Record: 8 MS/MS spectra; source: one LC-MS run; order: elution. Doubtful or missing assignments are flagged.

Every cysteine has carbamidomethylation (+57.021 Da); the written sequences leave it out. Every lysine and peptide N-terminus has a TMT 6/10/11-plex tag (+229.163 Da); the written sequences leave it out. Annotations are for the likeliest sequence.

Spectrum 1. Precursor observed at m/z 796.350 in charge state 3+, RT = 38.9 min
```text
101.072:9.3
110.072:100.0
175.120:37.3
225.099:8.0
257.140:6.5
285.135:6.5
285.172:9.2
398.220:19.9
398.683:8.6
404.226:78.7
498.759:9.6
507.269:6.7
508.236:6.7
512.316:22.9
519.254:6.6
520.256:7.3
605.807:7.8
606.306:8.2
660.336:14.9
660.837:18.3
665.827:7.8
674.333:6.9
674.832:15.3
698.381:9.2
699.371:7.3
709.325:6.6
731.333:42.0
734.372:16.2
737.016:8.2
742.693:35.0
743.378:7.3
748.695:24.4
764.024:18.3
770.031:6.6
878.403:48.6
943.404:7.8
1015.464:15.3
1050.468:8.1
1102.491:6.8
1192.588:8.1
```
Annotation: 110.07 -> imm. H; 404.23 -> y4; 878.40 -> y8-CH4SO; 731.33 -> y7-CH4SO; 175.12 -> y1; 512.32 -> b3-H3PO4; 398.22 -> b6-H3PO4++; 1015.46 -> y9-CH4SO; 101.07 -> imm. Q; 285.17 -> b4-H3PO4++; 698.38 -> b5-H3PO4; 398.68 -> b5++; 606.31 -> b10-H3PO4++ isotope; 225.10 -> internal SH; 943.40 -> b15-H3PO4++; 605.81 -> b10-H3PO4++; 674.33 -> b11-H3PO4++; 1102.49 -> y10-CH4SO; 519.25 -> y5; 285.14 -> internal HF; 257.14 -> internal HF-CO
Candidate sequences: {"RGS(ph)GEPAEQSHFM(ox)EDGTAR": "secure, 98%"}
Elemental formula: C91[13C]4H149N29[15N]O38PS
Calculated mass: 2386.0212 Da
Share of listed intensity explained: 67%
Bond coverage: 4 of 18
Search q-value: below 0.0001
Protein match: Caskin-1 (Caskin1, Q6P9K8)
Protein's organism: Mus musculus

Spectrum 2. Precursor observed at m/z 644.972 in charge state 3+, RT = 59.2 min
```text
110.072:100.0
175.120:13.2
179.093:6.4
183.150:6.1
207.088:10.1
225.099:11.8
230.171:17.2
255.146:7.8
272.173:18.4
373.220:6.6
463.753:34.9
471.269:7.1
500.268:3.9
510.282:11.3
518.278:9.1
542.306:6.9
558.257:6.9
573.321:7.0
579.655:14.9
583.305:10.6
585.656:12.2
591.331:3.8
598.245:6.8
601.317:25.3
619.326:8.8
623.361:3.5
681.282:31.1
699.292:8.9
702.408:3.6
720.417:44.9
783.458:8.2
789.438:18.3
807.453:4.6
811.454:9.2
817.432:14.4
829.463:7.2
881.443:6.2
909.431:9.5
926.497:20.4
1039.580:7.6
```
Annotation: 110.07 -> imm. H; 720.42 -> y6; 463.75 -> y8-H3PO4++; 681.28 -> b5-H2O; 601.32 -> b5-H3PO4; 926.50 -> y8-H3PO4; 272.17 -> y2; 789.44 -> y7-H3PO4; 230.17 -> tag ion; 175.12 -> y1; 510.28 -> y4; 909.43 -> b7; 811.45 -> b7-H3PO4; 699.29 -> b5; 255.15 -> y2-NH3; 1039.58 -> y9-H3PO4; 558.26 -> b9-H3PO4++; 598.25 -> b4; 373.22 -> y3; 500.27 -> b4-H3PO4; 702.41 -> y6-H2O; 623.36 -> y5
Candidate sequences: {"S(ph)SGGTPLHS(ph)PLHTPR": "favoured, 65%", "SS(ph)GGTPLHS(ph)PLHTPR": "outside chance, 30%"}
Protein match: Serine/threonine-protein kinase BRSK1 (Brsk1, Q5RJI5)
Protein's organism: Mus musculus

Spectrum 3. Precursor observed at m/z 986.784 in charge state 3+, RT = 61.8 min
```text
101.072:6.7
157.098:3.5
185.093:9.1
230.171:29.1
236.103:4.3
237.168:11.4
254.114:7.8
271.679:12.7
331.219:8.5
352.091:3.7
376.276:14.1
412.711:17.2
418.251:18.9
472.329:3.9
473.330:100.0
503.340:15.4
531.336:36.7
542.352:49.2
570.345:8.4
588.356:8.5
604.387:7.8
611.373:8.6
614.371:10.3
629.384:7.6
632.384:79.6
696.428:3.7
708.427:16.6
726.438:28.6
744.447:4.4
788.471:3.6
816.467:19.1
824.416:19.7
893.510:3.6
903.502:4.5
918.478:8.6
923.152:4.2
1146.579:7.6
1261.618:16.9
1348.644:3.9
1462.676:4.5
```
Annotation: 473.33 -> y2; 632.38 -> b4; 542.35 -> y3-H3PO4; 531.34 -> b3; 230.17 -> tag ion; 726.44 -> y5-H3PO4; 824.42 -> y5; 816.47 -> b6; 418.25 -> b2; 412.71 -> y5++; 1261.62 -> b10; 503.34 -> a3; 376.28 -> y1; 271.68 -> y3-H3PO4++; 237.17 -> y2++; 614.37 -> b4-H2O; 185.09 -> internal PS; 331.22 -> b1; 604.39 -> a4; 1146.58 -> b9; 629.38 -> y4-H3PO4; 101.07 -> imm. Q; 903.50 -> b7; 1348.64 -> b11; 352.09 -> internal PSS(ph); 788.47 -> a6; 157.10 -> internal PS-CO
Candidate sequences: {"TSLTPSSQDDSNQEDDGQPSS(ph)PK": "secure, 99%"}
Elemental formula: C111[13C]8H191N30[15N]2O53P
Calculated mass: 2957.3181 Da
Share of listed intensity explained: 86%
Bond coverage: 12 of 22
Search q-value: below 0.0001
Protein match: Ribosomal protein S6 kinase delta-1 (Rps6kc1, Q8BLK9)
Protein's organism: Mus musculus

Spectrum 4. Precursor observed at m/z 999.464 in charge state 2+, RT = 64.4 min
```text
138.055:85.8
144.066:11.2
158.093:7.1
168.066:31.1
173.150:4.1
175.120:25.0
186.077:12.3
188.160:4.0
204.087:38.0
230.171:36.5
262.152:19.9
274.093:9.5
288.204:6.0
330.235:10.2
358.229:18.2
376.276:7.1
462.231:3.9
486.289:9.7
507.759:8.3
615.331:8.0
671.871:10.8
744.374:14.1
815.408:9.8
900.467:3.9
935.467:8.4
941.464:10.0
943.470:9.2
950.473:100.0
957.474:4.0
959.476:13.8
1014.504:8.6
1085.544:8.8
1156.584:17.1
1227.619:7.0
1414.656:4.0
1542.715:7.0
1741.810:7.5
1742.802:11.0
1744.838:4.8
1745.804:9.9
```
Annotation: 950.47 -> parent-H3PO4++; 230.17 -> tag ion; 175.12 -> y1; 262.15 -> y2; 358.23 -> b1; 1156.58 -> b9; 744.37 -> b4; 330.24 -> a1; 815.41 -> b5; 486.29 -> b2; 943.47 -> b6; 1085.54 -> b8; 1014.50 -> b7; 615.33 -> b3; 158.09 -> y1-NH3; 1542.72 -> y16-H3PO4; 1227.62 -> b10; 957.47 -> y11-H3PO4; 1414.66 -> y15-H3PO4; 462.23 -> y4
Candidate sequences: {"QQEEAQAAAAAAS(ph)AESR": "secure, 98%"}
Elemental formula: C74[13C]4H130N24[15N]O34P
Calculated mass: 1996.9054 Da
Share of listed intensity explained: 52%
Bond coverage: 13 of 16
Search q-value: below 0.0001
Protein match: Sodium channel protein type 2 subunit alpha (Scn2a, B1AWN6)
Protein's organism: Mus musculus

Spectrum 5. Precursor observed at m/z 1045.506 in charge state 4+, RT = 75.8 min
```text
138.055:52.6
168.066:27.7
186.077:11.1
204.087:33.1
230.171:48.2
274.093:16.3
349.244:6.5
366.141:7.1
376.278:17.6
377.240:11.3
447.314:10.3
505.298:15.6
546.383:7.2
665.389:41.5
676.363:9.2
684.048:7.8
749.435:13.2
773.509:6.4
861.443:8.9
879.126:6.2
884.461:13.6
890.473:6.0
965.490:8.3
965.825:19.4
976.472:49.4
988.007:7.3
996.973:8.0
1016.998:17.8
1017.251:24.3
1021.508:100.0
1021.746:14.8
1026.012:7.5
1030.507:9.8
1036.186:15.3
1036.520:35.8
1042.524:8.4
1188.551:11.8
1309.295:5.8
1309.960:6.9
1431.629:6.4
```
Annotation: 976.47 -> b7; 230.17 -> tag ion; 665.39 -> y10++; 376.28 -> y1; 505.30 -> b2; 749.44 -> y12-H3PO4++; 1188.55 -> b9; 377.24 -> b1; 447.31 -> y2; 676.36 -> b4; 861.44 -> b6; 546.38 -> y3; 349.24 -> a1; 773.51 -> y5
Candidate sequences: {"FQGNANDPDQNGNNTQSPPSRDVS(ph)PTSRDNLVAK": "favoured, 70%", "FQGNANDPDQNGNNTQS(ph)PPSRDVSPTSRDNLVAK": "outside chance, 10%", "another sequence or form": "outside chance, 20%"}
Protein match: Cortactin-binding protein 2 (Cttnbp2, B9EJA2)
Protein's organism: Mus musculus

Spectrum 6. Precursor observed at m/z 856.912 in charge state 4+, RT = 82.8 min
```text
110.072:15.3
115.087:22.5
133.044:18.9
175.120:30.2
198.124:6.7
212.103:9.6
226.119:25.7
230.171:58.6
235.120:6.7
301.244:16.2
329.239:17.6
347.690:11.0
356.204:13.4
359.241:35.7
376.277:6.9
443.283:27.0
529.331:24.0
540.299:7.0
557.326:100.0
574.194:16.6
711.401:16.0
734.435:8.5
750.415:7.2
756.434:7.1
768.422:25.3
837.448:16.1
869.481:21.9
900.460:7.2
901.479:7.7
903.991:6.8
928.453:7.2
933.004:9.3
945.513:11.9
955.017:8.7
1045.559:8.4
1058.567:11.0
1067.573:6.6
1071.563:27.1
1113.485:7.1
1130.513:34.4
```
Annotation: 557.33 -> b3; 230.17 -> tag ion; 359.24 -> y3; 1130.51 -> b9; 175.12 -> y1; 1071.56 -> y9; 443.28 -> b2; 226.12 -> internal PQ; 768.42 -> b6; 529.33 -> a3; 869.48 -> y13-CH4SO++; 133.04 -> imm. C(cam); 329.24 -> b1; 574.19 -> internal PGGCSD; 301.24 -> a1; 837.45 -> y7; 711.40 -> b5; 110.07 -> imm. H; 212.10 -> internal NP; 901.48 -> y13++; 928.45 -> b7; 900.46 -> a7; 750.42 -> y6; 1113.49 -> b9-NH3; 540.30 -> b3-NH3; 198.12 -> internal PQ-CO; 235.12 -> internal PH
Candidate sequences: {"VNNPGGCSDPQTS(ph)PEM(ox)KPHSYLDAIR": "probable, 85%", "VNNPGGCSDPQT(ph)SPEM(ox)KPHSYLDAIR": "outside chance, 15%"}
Elemental formula: C136[13C]8H229N38[15N]2O50PS2
Calculated mass: 3423.5994 Da
Share of listed intensity explained: 82%
Bond coverage: 13 of 25
Protein match: E3 ubiquitin-protein ligase makorin-2 (Mkrn2, Q9ERV1)
Protein's organism: Mus musculus

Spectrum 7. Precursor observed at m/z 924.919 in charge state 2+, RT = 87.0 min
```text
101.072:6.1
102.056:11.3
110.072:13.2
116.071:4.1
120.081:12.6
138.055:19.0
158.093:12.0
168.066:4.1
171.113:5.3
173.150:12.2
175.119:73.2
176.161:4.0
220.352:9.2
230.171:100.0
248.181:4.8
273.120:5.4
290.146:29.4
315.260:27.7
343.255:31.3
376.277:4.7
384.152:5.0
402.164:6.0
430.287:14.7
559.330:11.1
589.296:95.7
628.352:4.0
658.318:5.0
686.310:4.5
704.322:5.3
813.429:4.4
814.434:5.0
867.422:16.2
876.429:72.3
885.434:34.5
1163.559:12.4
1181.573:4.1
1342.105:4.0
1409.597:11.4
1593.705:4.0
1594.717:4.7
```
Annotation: 230.17 -> tag ion; 589.30 -> y5; 175.12 -> y1; 343.26 -> b1; 290.15 -> y2; 315.26 -> a1; 430.29 -> b2; 120.08 -> imm. F; 158.09 -> y1-NH3; 102.06 -> imm. E; 559.33 -> b3; 101.07 -> imm. Q; 402.16 -> y3-NH3; 273.12 -> y2-NH3; 171.11 -> internal GL; 704.32 -> y6; 686.31 -> y6-H2O; 813.43 -> b6-H3PO4; 628.35 -> b4-H3PO4
Candidate sequences: {"ISES(ph)GQFSDGLEDR": "probable, 95%"}
Elemental formula: C71[13C]4H119N19[15N]O32P
Calculated mass: 1847.8141 Da
Share of listed intensity explained: 64%
Bond coverage: 7 of 13
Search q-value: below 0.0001
Protein match: Transmembrane protein 163 (Tmem163, Q8C996)
Protein's organism: Mus musculus

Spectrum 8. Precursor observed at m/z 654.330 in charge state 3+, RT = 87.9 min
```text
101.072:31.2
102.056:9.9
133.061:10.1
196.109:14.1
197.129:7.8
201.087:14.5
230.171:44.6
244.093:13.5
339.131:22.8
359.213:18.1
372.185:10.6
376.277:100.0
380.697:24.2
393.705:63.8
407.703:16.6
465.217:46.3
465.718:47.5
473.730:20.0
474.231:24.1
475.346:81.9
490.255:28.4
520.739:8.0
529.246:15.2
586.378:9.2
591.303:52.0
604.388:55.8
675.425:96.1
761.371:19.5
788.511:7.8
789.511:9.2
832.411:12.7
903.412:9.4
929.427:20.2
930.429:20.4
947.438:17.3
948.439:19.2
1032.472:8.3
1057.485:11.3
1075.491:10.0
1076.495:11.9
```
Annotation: 376.28 -> y1; 675.43 -> y4; 475.35 -> y2; 604.39 -> y3; 591.30 -> b3; 230.17 -> tag ion; 101.07 -> imm. Q; 490.26 -> b2; 761.37 -> b5-H3PO4; 948.44 -> b7-H3PO4 isotope; 359.21 -> b1; 947.44 -> b7-H3PO4; 201.09 -> internal AE; 244.09 -> internal DQ; 832.41 -> b6-H3PO4; 1076.50 -> b8-H3PO4 isotope; 1075.49 -> b8-H3PO4; 102.06 -> imm. E; 586.38 -> y3-H2O; 788.51 -> y5
Candidate sequences: {"EMTTS(ph)ADQIAEVK": "uncertain, 50%", "EMTT(ph)SADQIAEVK": "uncertain, 45%"}
Protein match: Protein phosphatase Slingshot homolog 2 (Ssh2, Q5SW75)
Protein's organism: Mus musculus

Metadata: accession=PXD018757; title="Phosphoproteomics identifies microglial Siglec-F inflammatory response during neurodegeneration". Source organism: Mus musculus. Digestion: trypsin. The technique used to fragment the peptides was HCD.